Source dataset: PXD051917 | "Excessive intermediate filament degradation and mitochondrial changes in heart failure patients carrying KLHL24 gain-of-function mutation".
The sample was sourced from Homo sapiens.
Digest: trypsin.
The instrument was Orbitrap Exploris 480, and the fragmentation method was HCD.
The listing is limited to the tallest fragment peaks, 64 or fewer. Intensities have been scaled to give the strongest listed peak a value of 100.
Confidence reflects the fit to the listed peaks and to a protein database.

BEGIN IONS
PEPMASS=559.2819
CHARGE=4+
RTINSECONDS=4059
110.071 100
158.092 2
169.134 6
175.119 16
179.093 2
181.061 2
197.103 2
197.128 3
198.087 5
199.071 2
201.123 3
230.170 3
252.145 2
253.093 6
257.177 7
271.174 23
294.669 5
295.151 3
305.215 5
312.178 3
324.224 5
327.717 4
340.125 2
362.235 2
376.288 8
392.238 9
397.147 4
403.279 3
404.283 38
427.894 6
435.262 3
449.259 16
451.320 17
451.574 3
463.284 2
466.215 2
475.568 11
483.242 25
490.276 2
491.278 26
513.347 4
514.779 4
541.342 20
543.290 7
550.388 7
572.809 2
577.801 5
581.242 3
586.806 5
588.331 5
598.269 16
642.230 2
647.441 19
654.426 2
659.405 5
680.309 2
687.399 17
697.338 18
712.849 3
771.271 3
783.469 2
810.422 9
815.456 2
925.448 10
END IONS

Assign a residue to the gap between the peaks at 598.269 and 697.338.
The step is 99.069; valine (V) has residue mass 99.068 and matches it.

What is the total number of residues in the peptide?
Residue count: 17.

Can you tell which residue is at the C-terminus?
The residue is arginine (R).

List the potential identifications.
(+304.21)-VHLENMGSHDIVDGNHR
Chance of being right: 0.99
Other candidates: none in contention

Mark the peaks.
110.071 = immonium H, 158.092 = y1-NH3, 175.119 = y1, 253.093 = internal-HD, 271.174 = b2²⁺, 295.151 = y2-NH3, 305.215 = intact tag, 312.178 = y2, 327.717 = b3²⁺, 340.125 = internal-SHD, 376.288 = a1, 392.238 = b4²⁺, 397.147 = internal-GSHD, 404.283 = b1, 449.259 = b5²⁺, 466.215 = y4-NH3, 475.568 = b10³⁺, 483.242 = y4, 513.347 = a2, 514.779 = b6²⁺, 541.342 = b2, 543.290 = b7²⁺, 577.801 = b8-H2O²⁺, 581.242 = y5-NH3, 586.806 = b8²⁺, 598.269 = y5, 654.426 = b3, 680.309 = y6-NH3, 697.338 = y6, 712.849 = b10²⁺, 783.469 = b4, 810.422 = y7, 925.448 = y8
Likely also present: (+304.21)-GEPVQSEPVK(+304.21) (3+), giving 451.320 = y1, 491.278 = b2, 550.388 = y2, 588.331 = b3, 647.441 = y3, 687.399 = b4, 815.456 = b5